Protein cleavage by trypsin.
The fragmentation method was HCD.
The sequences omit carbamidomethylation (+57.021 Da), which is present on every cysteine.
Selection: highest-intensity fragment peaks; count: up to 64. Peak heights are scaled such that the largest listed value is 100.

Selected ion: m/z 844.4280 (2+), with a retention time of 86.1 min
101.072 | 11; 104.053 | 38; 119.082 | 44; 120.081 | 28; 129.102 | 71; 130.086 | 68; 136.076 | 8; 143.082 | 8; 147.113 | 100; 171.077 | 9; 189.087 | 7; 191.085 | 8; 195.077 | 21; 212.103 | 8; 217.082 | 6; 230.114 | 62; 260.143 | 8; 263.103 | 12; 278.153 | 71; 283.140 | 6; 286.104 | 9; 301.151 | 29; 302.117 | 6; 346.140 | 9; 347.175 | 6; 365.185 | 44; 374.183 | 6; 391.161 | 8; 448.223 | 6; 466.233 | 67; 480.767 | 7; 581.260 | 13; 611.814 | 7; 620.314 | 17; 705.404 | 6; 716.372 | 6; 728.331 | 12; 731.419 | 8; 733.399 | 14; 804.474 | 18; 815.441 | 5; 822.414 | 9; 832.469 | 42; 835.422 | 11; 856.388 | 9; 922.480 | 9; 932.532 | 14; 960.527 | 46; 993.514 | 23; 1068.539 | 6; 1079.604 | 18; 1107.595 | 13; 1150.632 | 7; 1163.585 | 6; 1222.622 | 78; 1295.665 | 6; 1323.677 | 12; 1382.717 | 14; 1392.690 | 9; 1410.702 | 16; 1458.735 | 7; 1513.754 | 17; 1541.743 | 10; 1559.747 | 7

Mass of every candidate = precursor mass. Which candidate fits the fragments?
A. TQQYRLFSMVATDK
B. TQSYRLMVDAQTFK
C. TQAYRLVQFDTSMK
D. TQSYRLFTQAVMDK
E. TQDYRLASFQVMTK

Answer C: TQAYRLVQFDTSMK. Matched fragment ions of the b and y series: 4 for A, 4 for B, 22 for C, 5 for D and 4 for E.

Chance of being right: 0.99
Peak labels: imm. Q at 101.072; imm. M at 104.053; imm. F at 120.081; y1-18 at 129.102; y1-17 at 130.086; imm. Y at 136.076; y1 at 147.113; int(TS-18) at 171.077; int(TS) at 189.087; b2-18 at 212.103; int(DT) at 217.082; b2 at 230.114; y2-18 at 260.143; int(FD) at 263.103; y2 at 278.153; b3-18 at 283.140; b3 at 301.151; y3-18 at 347.175; y3 at 365.185; int(QFD) at 391.161; y4-18 at 448.223; y4 at 466.233; b8^2 at 480.767; y5 at 581.260; b10^2 at 611.814; b5 at 620.314; a6 at 705.404; b6-17 at 716.372; y6 at 728.331; b6 at 733.399; a7 at 804.474; b7-17 at 815.441; b7 at 832.469; p-18^2 at 835.422; y7 at 856.388; a8 at 932.532; b8 at 960.527; y9 at 1068.539; a9 at 1079.604; b9 at 1107.595; b10 at 1222.622; b11 at 1323.677; b12-18 at 1392.690; b12 at 1410.702; y12 at 1458.735; a13 at 1513.754; b13 at 1541.743